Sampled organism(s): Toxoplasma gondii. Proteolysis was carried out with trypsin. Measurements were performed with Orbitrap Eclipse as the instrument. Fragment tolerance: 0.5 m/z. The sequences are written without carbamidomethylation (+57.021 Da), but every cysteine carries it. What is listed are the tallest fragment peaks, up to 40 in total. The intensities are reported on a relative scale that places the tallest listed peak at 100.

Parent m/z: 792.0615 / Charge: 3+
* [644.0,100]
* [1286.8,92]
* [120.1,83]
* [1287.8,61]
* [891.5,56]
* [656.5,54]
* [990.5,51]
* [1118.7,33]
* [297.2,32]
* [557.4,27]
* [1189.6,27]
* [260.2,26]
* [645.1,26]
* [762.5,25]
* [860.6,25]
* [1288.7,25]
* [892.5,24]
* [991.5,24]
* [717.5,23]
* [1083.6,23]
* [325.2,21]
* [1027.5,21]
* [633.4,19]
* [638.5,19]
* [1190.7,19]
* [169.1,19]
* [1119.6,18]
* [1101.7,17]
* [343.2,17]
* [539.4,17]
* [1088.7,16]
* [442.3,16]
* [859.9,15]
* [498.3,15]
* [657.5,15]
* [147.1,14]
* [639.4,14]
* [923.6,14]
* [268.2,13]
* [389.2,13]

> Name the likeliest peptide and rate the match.
LTQVDVPSTFPAQVEEEEDLK
Match confidence: 0.99

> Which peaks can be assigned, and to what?
120.1 is immonium F, 147.1 is y1, 260.2 is y2, 325.2 is b3-H2O, 343.2 is b3, 442.3 is b4, 539.4 is b5-H2O, 557.4 is b5, 633.4 is y5, 638.5 is b6-H2O, 644.0 is y11 2+, 656.5 is b6, 657.5 is b6 isotope, 717.5 is y12 2+, 762.5 is y6, 859.9 is y15 2+, 891.5 is y7, 892.5 is y7 isotope, 923.6 is b9-H2O, 990.5 is y8, 991.5 is y8 isotope, 1088.7 is b10, 1101.7 is y9-NH3, 1118.7 is y9, 1119.6 is y9 isotope, 1189.6 is y10, 1190.7 is y10 isotope, 1286.8 is y11, 1287.8 is y11 isotope

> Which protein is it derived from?
Uncharacterized protein (TGME49_246720, A0A125YIW9), residues 410 to 430.

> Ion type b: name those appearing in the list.
b3, b4, b5, b6 and b10.